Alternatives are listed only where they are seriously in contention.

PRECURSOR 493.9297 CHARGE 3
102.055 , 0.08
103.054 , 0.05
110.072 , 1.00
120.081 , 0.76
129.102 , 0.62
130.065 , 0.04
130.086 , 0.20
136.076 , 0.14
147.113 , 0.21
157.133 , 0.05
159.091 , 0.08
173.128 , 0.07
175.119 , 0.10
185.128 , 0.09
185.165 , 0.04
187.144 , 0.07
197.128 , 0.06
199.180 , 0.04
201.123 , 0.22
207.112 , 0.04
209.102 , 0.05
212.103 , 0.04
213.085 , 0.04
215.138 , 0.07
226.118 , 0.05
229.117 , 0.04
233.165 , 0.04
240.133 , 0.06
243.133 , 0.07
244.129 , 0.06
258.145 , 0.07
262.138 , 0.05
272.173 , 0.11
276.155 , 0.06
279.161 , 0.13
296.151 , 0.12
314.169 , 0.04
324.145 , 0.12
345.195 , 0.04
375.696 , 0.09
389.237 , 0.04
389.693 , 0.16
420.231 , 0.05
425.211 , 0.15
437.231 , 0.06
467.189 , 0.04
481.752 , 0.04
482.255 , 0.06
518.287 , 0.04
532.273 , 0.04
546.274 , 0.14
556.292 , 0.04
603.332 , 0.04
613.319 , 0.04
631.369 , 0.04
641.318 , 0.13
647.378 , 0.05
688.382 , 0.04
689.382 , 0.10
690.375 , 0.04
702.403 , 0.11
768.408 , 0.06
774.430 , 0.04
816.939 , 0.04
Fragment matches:
102.055: imm E
129.102: y1-H2O
130.086: y1-NH3
147.113: y1
201.123: a2
229.117: b2
258.145: y2-H2O
276.155: y2
345.195: y6++
389.237: y3
546.274: b10++
689.382: y6
Leading candidate: IDSLM(+15.99)KSTAQLEK - 90%
Bond coverage: 5 of 12
Source protein: Progesterone immunomodulatory binding factor 1 (Pibf1, E9Q6K3)
Position in protein: 640-652

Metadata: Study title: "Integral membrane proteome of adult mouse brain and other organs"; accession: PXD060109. Sample organism: Mus musculus. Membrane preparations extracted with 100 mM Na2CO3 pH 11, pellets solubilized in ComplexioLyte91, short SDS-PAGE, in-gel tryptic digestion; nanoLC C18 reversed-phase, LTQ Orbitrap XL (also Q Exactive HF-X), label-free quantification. Sample conditions: genotype: wild type; material: lung; extract: integral membrane fraction (carbonate-extracted); time: adult. Proteins were subjected to digestion with trypsin.